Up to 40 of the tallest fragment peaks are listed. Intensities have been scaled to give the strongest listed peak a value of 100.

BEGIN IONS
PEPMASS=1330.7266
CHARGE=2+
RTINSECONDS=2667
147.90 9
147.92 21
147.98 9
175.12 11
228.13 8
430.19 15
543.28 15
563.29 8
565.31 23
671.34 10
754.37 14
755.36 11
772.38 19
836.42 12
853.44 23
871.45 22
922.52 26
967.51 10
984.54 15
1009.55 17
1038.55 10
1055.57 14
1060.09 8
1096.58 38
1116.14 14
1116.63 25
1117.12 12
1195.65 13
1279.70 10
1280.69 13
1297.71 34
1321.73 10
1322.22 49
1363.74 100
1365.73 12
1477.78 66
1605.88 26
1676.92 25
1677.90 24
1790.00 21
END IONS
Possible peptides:
- NLSDLQTVLAKNPAVSSPFIGFSVR - 0.99
Chemical formula: C120H194N32O36 | Theoretical neutral mass: 2659.4334 Da | Intensity explained: 86% | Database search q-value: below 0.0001 | Species: Cellulophaga lytica | Neutral mass: 2659.439 Da
Fragment ions: y1 175.12, b2 228.13, b4 430.19, b5 543.28, y5 565.31, b6 671.34, b7-H2O 754.37, b7-NH3 755.36, b7 772.38, b8-H2O 853.44, b8 871.45, y8 922.52, b9-NH3 967.51, b9 984.54, y9 1009.55, b10-NH3 1038.55, b10 1055.57, y10 1096.58, y21²⁺ 1116.14, y21²⁺ 13C 1116.63, y11 1195.65, b12-H2O 1279.70, b12-NH3 1280.69, b12 1297.71, precursor-H2O²⁺ 1321.73, precursor-NH3²⁺ 1322.22, y13 1363.74, y14 1477.78, y15 1605.88, y16 1676.92, y17 1790.00

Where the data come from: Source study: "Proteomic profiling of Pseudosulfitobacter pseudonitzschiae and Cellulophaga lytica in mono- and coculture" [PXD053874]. Species in the dataset: Cellulophaga lytica and Pseudosulfitobacter pseudonitzschiae. Proteins were digested with trypsin. These are HCD spectra acquired on Orbitrap Exploris 480.